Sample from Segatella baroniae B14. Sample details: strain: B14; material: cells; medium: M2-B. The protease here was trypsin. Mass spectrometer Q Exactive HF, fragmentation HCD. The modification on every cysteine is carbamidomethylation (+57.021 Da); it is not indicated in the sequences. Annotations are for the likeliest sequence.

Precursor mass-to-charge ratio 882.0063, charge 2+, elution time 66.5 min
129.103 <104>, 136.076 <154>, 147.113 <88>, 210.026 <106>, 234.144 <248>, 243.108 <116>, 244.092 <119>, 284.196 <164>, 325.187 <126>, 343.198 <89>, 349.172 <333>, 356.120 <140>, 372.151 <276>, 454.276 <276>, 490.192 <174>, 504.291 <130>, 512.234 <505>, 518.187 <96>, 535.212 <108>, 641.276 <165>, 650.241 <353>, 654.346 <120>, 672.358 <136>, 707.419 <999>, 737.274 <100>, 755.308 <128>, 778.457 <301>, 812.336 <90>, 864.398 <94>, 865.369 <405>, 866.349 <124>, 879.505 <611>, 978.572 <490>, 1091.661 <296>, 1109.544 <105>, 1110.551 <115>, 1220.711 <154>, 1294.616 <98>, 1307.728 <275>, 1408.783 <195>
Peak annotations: 129.103 y1-H2O | 147.113 y1 | 284.196 b3 | 325.187 int APGV | 343.198 int GIAT | 454.276 y4 | 504.291 int PGVHL | 654.346 b7-H2O | 672.358 b7 | 707.419 y7 | 778.457 y8 | 879.505 y9 | 978.572 y10 | 1091.661 y11 | 1220.711 y12 | 1307.728 y13 | 1408.783 y14
Peptide candidates:
1. LGIATSELVTAPGVHLGK - 99%
Molecular formula: C79H135N21O24
Monoisotopic mass: 1761.9989 Da
Precursor error: -0.5 ppm
Backbone bonds with an ion: 11 of 17
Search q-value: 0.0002
Protein match: Uncharacterized protein (PBR_1712, D8DV96)
Stretches of unproven order: L1-I3, P12-V14, H15-G17